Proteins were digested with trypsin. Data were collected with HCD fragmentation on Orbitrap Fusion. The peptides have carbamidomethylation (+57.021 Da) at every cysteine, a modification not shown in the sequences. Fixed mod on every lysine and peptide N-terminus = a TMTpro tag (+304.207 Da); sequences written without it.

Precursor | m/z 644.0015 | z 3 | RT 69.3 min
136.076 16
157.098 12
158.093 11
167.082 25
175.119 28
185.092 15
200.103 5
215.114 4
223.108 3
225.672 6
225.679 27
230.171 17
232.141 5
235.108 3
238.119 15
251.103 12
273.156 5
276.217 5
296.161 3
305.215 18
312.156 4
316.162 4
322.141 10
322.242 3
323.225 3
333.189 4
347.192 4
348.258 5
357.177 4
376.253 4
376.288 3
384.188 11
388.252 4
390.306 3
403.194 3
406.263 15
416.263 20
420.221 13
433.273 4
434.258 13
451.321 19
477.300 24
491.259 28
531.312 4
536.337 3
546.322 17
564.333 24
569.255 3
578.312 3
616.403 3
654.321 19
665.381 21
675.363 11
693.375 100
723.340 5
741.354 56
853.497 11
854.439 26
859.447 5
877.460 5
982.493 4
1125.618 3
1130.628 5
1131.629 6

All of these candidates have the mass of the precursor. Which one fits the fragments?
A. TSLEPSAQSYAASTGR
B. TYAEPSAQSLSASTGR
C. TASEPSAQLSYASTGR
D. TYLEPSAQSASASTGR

C fits best. Totals of matched b and y ions: 6 for A, 6 for B, 14 for C and 6 for D.

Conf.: high, 99%
Annotation: {"175.119": "y1 +R", "232.141": "y2 +G", "333.189": "y3 +T", "420.221": "y4 +S", "491.259": "y5 +A", "654.321": "y6 +Y", "741.354": "y7 +S", "854.439": "y8 +L", "982.493": "y9 +Q", "406.263": "b1 +T", "477.300": "b2 +A", "564.333": "b3 +S", "693.375": "b4 +E", "877.460": "b6 +PS", "158.093": "y1-NH3", "215.114": "y2-NH3", "316.162": "y3-NH3", "403.194": "y4-NH3", "723.340": "y7-H2O", "546.322": "b3-H2O", "675.363": "b4-H2O", "859.447": "b6-H2O", "536.337": "a3", "665.381": "a4", "157.098": "int(PS-CO)", "167.082": "int(PS-H2O)", "185.092": "int(PS)", "200.103": "int(AQ)", "223.108": "int(SY-CO)", "235.108": "int(YA)", "251.103": "int(SY)", "322.141": "int(SYA)", "384.188": "int(PSAQ)", "136.076": "immonium Y", "305.215": "tag ion"}